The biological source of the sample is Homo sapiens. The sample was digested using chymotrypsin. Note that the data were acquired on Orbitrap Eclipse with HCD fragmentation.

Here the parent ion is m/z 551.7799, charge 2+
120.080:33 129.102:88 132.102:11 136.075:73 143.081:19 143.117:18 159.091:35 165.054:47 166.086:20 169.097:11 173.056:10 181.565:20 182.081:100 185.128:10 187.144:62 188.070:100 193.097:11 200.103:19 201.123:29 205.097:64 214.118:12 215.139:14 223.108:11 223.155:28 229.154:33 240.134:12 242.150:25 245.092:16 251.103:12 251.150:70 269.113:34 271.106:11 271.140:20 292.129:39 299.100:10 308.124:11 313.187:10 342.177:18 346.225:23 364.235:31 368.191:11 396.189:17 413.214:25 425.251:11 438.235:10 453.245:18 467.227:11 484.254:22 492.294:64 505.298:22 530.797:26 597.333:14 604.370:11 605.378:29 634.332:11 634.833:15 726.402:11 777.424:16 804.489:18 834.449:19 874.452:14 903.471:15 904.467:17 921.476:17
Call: HLIQLGDGSY
Reliability: very strong
Not ruled out: none
Formula: C49H75N13O16 | Calculated monoisotopic mass: 1101.5455 Da | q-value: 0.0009 | Protein match: Dedicator of cytokinesis protein 9 (DOCK9, Q9BZ29) | Residues: 203-212 | Organism: Homo sapiens | Order not shown by the fragments: H1-L2, G6-D7
What each peak is: 136.075 (imm(Y)), 182.081 (y1), 223.155 (a2), 251.103 (y2-H2O), 251.150 (b2), 269.113 (y2), 308.124 (y3-H2O), 346.225 (b3-H2O), 364.235 (b3), 492.294 (b4), 605.378 (b5), 777.424 (b7), 834.449 (b8), 903.471 (b9-H2O), 921.476 (b9)